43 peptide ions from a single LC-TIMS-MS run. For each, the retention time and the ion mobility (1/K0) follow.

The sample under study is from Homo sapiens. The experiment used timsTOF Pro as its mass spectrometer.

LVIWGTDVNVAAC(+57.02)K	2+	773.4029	72.2	1.022
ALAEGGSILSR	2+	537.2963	41.8	0.870
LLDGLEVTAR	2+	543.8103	55.7	0.871
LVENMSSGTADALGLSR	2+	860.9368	57.7	1.057
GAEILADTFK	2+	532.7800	54.0	0.867
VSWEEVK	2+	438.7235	36.2	0.788
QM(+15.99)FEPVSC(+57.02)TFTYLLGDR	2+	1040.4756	90.4	1.182
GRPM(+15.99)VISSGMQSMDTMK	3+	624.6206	43.5	0.922
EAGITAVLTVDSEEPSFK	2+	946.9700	75.5	1.134
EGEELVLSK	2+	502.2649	37.5	0.835
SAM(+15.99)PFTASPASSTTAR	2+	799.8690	34.8	1.005
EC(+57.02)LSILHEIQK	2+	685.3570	51.8	0.990
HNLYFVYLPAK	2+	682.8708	61.2	0.961
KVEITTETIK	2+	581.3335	30.3	0.887
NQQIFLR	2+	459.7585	37.3	0.818
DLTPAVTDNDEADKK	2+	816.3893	31.8	1.045
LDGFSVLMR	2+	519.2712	67.7	0.865
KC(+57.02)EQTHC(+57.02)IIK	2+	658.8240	4.0	0.929
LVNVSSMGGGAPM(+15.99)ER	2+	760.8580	41.0	0.999
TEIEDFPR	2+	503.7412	41.0	0.825
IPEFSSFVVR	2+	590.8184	69.3	0.903
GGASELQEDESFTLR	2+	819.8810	54.5	1.044
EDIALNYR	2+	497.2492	40.8	0.847
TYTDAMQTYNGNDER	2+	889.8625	36.9	1.051
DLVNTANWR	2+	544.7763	49.7	0.840
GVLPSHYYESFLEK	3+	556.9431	62.9	0.817
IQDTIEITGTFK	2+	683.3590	59.3	0.960
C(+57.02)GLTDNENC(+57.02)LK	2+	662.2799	32.5	0.938
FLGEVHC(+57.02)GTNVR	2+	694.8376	32.6	1.003
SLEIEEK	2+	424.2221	26.7	0.792
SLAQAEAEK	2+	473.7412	16.8	0.817
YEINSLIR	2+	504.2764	52.7	0.855
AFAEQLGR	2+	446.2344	32.6	0.773
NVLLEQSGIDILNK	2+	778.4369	73.3	1.041
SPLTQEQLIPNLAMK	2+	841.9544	74.6	1.067
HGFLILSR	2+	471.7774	47.2	0.836
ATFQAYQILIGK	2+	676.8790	71.9	0.944
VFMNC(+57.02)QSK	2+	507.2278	21.7	0.823
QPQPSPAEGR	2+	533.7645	15.3	0.837
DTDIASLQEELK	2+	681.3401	61.8	0.962
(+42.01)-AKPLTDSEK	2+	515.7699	22.2	0.866
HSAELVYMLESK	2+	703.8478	53.3	0.981
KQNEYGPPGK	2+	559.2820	8.8	0.846